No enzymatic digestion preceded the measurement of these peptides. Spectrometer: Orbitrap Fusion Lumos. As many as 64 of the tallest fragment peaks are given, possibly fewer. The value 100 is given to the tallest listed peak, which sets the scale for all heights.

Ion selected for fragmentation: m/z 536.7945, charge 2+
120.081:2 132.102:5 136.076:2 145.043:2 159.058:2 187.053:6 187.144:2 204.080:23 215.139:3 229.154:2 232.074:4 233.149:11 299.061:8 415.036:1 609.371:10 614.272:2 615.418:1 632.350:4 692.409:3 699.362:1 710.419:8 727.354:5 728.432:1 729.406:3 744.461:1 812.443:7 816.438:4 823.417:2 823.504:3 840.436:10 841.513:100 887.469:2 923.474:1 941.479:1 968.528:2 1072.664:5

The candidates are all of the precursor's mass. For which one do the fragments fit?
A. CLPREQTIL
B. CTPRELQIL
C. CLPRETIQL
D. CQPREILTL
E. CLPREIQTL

Choice D (CQPREILTL).

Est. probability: 98%
Marked peaks: 132.102 y1, 204.080 a2, 215.139 y2-H2O, 232.074 b2, 233.149 y2, 609.371 internal PREIL, 614.272 b5, 699.362 a6, 710.419 internal PREILT, 727.354 b6, 744.461 y6, 812.443 a7, 823.417 b7-NH3, 823.504 y7-H2O, 840.436 b7, 841.513 y7, 923.474 b8-H2O, 941.479 b8